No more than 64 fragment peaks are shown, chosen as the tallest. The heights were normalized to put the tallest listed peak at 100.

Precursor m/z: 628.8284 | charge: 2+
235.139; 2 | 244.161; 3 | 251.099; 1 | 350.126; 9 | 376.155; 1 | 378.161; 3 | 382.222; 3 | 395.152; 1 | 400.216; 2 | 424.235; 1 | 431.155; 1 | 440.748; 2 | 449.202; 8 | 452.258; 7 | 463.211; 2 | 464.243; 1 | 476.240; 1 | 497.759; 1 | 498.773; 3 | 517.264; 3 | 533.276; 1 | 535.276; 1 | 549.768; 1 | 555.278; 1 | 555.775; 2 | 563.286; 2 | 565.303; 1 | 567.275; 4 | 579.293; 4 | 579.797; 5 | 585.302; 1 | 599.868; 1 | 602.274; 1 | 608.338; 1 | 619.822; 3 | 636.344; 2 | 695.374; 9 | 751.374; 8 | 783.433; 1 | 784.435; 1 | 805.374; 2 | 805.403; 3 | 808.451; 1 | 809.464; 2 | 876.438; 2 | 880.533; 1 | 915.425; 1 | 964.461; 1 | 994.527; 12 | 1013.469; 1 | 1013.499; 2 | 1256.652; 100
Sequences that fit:
1. VYDALKDAHPK: confident
Share of listed intensity explained: 71%
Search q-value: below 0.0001
Source protein: Ectonucleotide pyrophosphatase/phosphodiesterase family member 7 (ENPP7, Q6UWV6)
Precursor neutral mass: 1255.642 Da
Order not shown by the fragments: none
Ions assigned: 244.161 y2 +PK, 452.258 y4 +AH, 567.275 y5 +D, 695.374 y6 +K, 808.451 y7 +L, 994.527 y9 +DA, 497.759 y9++, 579.293 y10++ +Y, 378.161 b3 +VYD, 449.202 b4 +A, 805.403 b7 +LKD, 876.438 b8 +A, 1013.499 b9 +H, 555.775 b10++ +P, 235.139 a2, 619.822 parent-H2O++, 1256.652 parent, 463.211 internal YDAL

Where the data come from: The digestion used trypsin.